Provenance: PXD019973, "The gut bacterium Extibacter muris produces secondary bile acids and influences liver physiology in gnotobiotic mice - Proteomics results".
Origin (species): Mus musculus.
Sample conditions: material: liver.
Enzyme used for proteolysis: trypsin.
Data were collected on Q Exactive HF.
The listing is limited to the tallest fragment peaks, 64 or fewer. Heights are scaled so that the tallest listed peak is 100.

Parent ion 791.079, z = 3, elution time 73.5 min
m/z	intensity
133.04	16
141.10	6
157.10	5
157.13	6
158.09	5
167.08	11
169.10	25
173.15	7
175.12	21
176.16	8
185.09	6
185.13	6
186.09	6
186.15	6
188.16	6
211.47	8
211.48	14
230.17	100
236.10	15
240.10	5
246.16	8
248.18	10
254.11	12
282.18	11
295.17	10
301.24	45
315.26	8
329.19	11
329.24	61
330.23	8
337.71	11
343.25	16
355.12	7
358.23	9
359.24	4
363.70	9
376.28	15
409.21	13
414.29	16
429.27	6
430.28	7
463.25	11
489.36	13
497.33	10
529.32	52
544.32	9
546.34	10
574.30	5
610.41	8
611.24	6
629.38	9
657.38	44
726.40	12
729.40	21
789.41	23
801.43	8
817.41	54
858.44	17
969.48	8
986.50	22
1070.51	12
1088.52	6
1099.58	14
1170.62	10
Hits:
* [TMT6plex]-IADQC[Carbamidomethyl]PSSLAIQENANALAR [99%]
Matched intensity: 52%; Bond coverage: 16 of 19; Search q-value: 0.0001; From protein: Fructose-bisphosphate aldolase B (Aldob, Q91Y97); Position in protein: 154-173; Precursor neutral mass: 2370.215 Da
Identified fragments: 175.12 -> y1 | 246.16 -> y2 | 359.24 -> y3 | 430.28 -> y4 | 544.32 -> y5 | 729.40 -> y7 | 858.44 -> y8 | 986.50 -> y9 | 1099.58 -> y10 | 1170.62 -> y11 | 343.25 -> b1 | 414.29 -> b2 | 529.32 -> b3 | 657.38 -> b4 | 817.41 -> b5 | 1088.52 -> b8 | 158.09 -> y1-17 | 969.48 -> y9-17 | 1070.51 -> b8-18 | 315.26 -> a1 | 629.38 -> a4 | 789.41 -> a5 | 133.04 -> imm. C(cam) | 230.17 -> whole tag